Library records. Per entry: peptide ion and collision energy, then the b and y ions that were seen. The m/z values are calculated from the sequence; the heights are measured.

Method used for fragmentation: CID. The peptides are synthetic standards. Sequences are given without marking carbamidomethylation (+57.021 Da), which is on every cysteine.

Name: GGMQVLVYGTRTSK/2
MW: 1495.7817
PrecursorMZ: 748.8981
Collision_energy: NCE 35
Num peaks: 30
234.145 20 y2
246.091 30 b3
335.193 40 y3
374.149 70 b4
456.251 60 y8^2
473.218 130 b5
491.294 80 y4
512.793 20 y9^2
562.327 50 y10^2
581.805 20 b11^2
586.302 190 b6
592.341 130 y5
626.356 110 y11^2
632.329 70 b12^2
649.363 609 y6
675.845 50 b13^2
685.370 320 b7
691.877 100 y12^2
720.387 140 y13^2
812.426 999 y7
848.433 130 b8
905.455 40 b9
911.495 639 y8
1006.503 90 b10
1024.579 689 y9
1123.647 190 y10
1162.604 110 b11
1251.706 40 y11
1263.651 80 b12
1350.683 100 b13

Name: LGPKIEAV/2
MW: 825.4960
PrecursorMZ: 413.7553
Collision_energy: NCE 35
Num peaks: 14
118.086 30 y1
171.113 100 b2
189.123 140 y2
318.166 20 y3
319.697 40 b6^2
328.703 759 y6^2
355.216 230 b7^2
357.213 10 y7^2
396.261 50 b4
509.345 40 b5
638.387 310 b6
656.398 250 y6
709.424 999 b7
713.419 70 y7

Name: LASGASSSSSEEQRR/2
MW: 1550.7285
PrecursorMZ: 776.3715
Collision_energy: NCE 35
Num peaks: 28
272.160 91 b3
329.182 91 b4
331.220 30 y2
400.219 121 b5
459.279 999 y3
487.251 91 b6
489.734 151 y8^2
533.250 333 y9^2
574.283 61 b7
576.766 303 y10^2
588.321 787 y4
612.284 242 y11^2
640.795 545 y12^2
661.315 91 b8
684.311 999 y13^2
689.316 61 b14^2
717.364 121 y5
719.829 333 y14^2
748.347 182 b9
804.396 182 y6
891.428 333 y7
964.422 182 b11
978.460 182 y8
1065.492 151 y9
1093.464 484 b12
1152.524 121 y10
1280.583 30 y12
1377.624 999 b14

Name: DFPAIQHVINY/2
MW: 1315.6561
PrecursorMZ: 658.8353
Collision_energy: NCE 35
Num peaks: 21
263.103 30 b2
296.124 230 y2
409.208 40 y3
431.193 30 b4
454.735 10 b8^2
508.277 10 y4
511.277 40 b9^2
527.788 999 y9^2
544.277 60 b5
568.298 260 b10^2
601.322 30 y10^2
645.336 40 y5
672.335 10 b6
773.394 70 y6
809.394 20 b7
886.478 50 y7
908.462 100 b8
957.515 20 y8
1021.547 629 b9
1054.568 100 y9
1135.589 50 b10

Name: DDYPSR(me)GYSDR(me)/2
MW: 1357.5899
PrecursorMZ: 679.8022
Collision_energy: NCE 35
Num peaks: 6
483.244 20 y8^2
564.775 999 y9^2
611.278 30 y5
622.289 220 y10^2
1055.443 10 b9
1170.470 80 b10

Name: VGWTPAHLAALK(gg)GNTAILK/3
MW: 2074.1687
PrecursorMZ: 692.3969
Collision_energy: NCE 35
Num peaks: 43
222.663 10 y4^2
260.197 150 y2
273.186 10 y5^2
330.208 20 y6^2
343.176 90 b3
373.281 210 y3
375.190 120 b7^2
431.732 30 b8^2
444.224 270 b4
467.251 20 b9^2
479.788 240 y8^2
502.769 230 b10^2
536.330 290 y9^2
541.277 70 b5
545.366 140 y5
559.311 80 b11^2
571.848 170 y10^2
607.367 110 y11^2
612.314 70 b6
659.409 140 y6
663.909 220 y12^2
680.380 729 b12^2
708.891 30 b13^2
716.430 579 y7
732.438 90 y13^2
749.373 60 b7
765.912 180 b14^2
767.957 180 y14^2
816.436 999 b15^2
851.955 230 b16^2
862.457 80 b8
867.007 420 y16^2
908.497 280 b17^2
933.494 130 b9
958.568 210 y8
960.047 320 y17^2
965.039 210 b18^2
988.557 370 y18^2
1004.531 150 b10
1071.652 40 y9
1117.615 170 b11
1142.689 40 y10
1213.726 30 y11

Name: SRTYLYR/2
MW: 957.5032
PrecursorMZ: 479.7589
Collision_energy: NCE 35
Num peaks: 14
175.119 697 y1
244.140 171 b2
311.171 39 b5^2
338.182 289 y2
345.188 79 b3
358.192 26 y5^2
392.703 79 b6^2
436.243 131 y6^2
451.266 368 y3
508.251 131 b4
614.330 486 y4
621.336 828 b5
715.377 986 y5
784.399 999 b6

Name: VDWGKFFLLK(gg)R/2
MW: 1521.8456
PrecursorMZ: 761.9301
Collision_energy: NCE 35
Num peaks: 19
401.182 20 b3
417.257 60 y2
458.203 50 b4
530.341 100 y3
533.332 80 y7^2
561.843 70 y8^2
586.298 30 b5
643.425 110 y4
654.882 999 y9^2
712.396 80 y10^2
733.367 80 b6
790.493 250 y5
880.435 30 b7
937.562 390 y6
993.519 30 b8
1065.657 40 y7
1106.603 20 b9
1122.678 60 y8
1348.741 30 b10

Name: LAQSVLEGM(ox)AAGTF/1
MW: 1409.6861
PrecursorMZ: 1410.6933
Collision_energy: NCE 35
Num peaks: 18
466.230 20 y5
499.287 30 b5
612.372 20 b6
613.265 50 y6
670.286 80 y7
741.414 100 b7
798.436 70 b8
799.329 280 y8
912.413 260 y9
945.471 310 b9
1011.482 30 y10
1016.508 649 b10
1087.545 999 b11
1098.514 130 y11
1144.567 410 b12
1226.572 120 y12
1245.614 849 b13
1297.609 10 y13

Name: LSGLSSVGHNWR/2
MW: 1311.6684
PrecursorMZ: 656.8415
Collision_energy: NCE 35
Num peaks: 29
201.123 20 b2
258.145 70 b3
361.198 110 y2
371.229 40 b4
384.699 10 y6^2
419.725 10 b9^2
428.215 40 y7^2
458.261 70 b5
471.731 190 y8^2
475.241 240 y3
476.746 20 b10^2
528.273 110 y9^2
545.293 30 b6
556.783 579 y10^2
569.786 10 b11^2
600.299 360 y11^2
612.300 310 y4
644.361 60 b7
669.322 999 y5
701.383 10 b8
768.390 270 y6
838.442 150 b9
855.422 400 y7
942.454 639 y8
952.485 80 b10
1055.538 20 y9
1112.560 60 y10
1138.564 60 b11
1199.592 10 y11